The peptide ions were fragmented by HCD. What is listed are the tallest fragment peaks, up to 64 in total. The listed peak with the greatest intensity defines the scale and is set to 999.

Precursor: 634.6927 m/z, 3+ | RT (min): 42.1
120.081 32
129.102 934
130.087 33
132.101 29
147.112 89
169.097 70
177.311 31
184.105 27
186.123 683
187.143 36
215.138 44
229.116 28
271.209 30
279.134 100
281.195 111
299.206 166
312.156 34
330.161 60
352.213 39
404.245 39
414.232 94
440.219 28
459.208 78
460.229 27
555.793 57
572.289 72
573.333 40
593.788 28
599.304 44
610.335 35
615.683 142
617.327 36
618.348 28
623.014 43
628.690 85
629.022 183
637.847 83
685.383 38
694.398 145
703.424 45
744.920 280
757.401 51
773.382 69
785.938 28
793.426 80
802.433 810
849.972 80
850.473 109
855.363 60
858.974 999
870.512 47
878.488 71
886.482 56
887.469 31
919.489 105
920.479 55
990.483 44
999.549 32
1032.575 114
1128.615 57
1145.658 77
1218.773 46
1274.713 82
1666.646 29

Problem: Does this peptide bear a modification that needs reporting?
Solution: No, nothing to report.

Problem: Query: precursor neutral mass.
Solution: 1901.056 Da, calculated as (m/z − 1.00728) × 3.

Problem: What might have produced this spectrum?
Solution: GKIDTIEIITDRQSGKK (0.99)

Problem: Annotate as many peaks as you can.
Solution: {"858.974": "y15^2+", "129.102": "y1-H2O", "802.433": "y14^2+", "186.123": "b2", "744.920": "y13^2+", "629.022": "precursor-NH3^3+", "299.206": "b3", "694.398": "y12^2+", "615.683": "y16^3+", "1032.575": "y9", "281.195": "b3-H2O", "850.473": "y15-H2O^2+ 13C", "919.489": "y8", "414.232": "b4", "147.112": "y1", "628.690": "precursor-H2O^3+", "637.847": "y11^2+", "1274.713": "y11", "793.426": "y14-H2O^2+", "849.972": "y15-H2O^2+", "459.208": "internal-DTIE", "1145.658": "y10", "878.488": "b16^2+", "169.097": "b2-NH3", "757.401": "b7", "703.424": "y6", "215.138": "internal-TI", "573.333": "y10^2+", "352.213": "y6^2+", "685.383": "y12-H2O^2+", "187.143": "internal-TI-CO", "130.087": "y1-NH3", "271.209": "a3", "229.116": "internal-ID"}